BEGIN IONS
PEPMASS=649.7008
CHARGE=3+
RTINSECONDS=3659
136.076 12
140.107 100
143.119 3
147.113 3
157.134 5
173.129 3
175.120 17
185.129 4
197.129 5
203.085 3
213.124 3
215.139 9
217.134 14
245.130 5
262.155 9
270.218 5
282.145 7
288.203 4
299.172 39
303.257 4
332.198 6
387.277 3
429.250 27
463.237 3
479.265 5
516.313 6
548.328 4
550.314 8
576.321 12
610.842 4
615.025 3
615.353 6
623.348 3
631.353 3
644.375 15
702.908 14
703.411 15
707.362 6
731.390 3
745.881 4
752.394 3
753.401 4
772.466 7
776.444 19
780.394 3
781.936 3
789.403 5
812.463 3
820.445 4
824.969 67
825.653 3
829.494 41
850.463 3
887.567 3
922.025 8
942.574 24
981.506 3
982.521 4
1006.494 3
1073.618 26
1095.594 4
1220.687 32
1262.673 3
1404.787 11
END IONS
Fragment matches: 824.97 [y13++] | 829.49 [y7+] | 299.17 [b2+] | 1220.69 [y10+] | 429.25 [int K(prop)PF] | 1073.62 [y9+] | 942.57 [y8+] | 776.44 [y12++] | 175.12 [y1+] | 644.38 [y5+] | 703.41 [y11++ iso1] | 217.13 [int PF-CO] | 702.91 [y11++] | 576.32 [int PFK(prop)F] | 550.31 [y13+++] | 282.15 [b2-NH3+] | 772.47 [y6+] | 707.36 [int PFK(prop)FM] | 332.20 [int FK(prop)] | 516.31 [y4+] | 245.13 [int PF] | 479.27 [int FK(prop)F] | 610.84 [y10++] | 820.45 [int PFK(prop)FML] | 288.20 [y2+] | 812.46 [y7-NH3+] | 387.28 [y3+] | 463.24 [int K(prop)FM]
Proposed peptides:
#1 NK(prop)PFK(prop)FMLGKQEVIR (prob. 90%)
Modified residues: propionylation on K2 and propionylation on K5
Formula: C91H147N23O22S
Calculated mass: 1946.0812 Da
Mass error: -0.3 ppm
Matched intensity: 63%
Bond coverage: 13 of 14
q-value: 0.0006

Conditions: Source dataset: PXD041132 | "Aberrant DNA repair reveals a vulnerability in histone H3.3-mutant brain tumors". Sample from Homo sapiens. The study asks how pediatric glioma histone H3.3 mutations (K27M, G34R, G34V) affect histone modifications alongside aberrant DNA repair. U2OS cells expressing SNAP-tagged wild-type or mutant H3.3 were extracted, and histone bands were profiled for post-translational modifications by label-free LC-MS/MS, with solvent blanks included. Experimental condition: strain: U2OS; material: cells (histone gel bands from total extract). Enzymatic digestion was performed using trypsin. Mass spectrometer Q Exactive HF, fragmentation HCD.